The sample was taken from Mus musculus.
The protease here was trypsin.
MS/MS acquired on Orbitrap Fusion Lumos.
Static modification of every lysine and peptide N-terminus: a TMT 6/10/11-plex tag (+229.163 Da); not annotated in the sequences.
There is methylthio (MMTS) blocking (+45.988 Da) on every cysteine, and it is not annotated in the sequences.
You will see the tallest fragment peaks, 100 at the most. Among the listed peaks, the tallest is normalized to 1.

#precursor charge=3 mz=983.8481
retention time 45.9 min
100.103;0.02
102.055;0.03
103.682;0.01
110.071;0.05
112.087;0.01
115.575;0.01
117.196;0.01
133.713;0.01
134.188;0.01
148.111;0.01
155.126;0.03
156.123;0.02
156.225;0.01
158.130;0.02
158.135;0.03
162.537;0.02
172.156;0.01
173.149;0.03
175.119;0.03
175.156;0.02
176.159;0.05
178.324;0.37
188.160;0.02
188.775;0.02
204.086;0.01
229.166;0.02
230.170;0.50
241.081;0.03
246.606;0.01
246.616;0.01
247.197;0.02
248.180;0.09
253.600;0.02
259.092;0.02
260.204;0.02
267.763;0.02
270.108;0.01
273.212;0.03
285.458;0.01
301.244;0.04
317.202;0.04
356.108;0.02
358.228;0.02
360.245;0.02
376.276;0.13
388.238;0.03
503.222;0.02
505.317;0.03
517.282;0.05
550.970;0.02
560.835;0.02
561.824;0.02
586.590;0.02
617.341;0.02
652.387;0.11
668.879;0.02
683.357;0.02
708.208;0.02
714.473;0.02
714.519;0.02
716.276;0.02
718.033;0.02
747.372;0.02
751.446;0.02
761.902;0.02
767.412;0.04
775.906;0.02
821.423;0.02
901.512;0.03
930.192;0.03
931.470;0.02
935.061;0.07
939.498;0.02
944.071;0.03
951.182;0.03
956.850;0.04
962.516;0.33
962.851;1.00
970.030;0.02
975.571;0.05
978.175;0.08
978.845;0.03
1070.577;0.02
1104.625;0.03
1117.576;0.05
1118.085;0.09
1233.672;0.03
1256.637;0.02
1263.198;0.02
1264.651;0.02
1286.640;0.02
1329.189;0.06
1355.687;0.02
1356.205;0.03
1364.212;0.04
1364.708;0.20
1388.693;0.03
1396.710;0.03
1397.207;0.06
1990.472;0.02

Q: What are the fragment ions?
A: 376.276 -> y1 +K; 505.317 -> y2 +E; 652.387 -> y3 +F; 767.412 -> y4 +D; 317.202 -> b1 +S; 388.238 -> b2 +A; 517.282 -> b3 +E; 747.372 -> b5 +TE; 1104.625 -> b6 +K; 1233.672 -> b7 +E; 617.341 -> b7^2; 1364.708 -> b8 +M; 360.245 -> a2; 962.516 -> precursor-CH4SO^3; 978.175 -> precursor-NH3^3; 102.055 -> Imm-E; 230.170 -> intact tag; 962.851 -> precursor-CH4SO^3 iso1

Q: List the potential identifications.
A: {"SAETEKEMANM[+15.9949]KEDFEK": "90%", "SAETEKEM[+15.9949]ANMKEDFEK": "5%"}
The fragments leave the site open.

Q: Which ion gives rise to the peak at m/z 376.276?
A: m/z 376.276 is labelled y1, which refers to the last residue (K), charge 1+.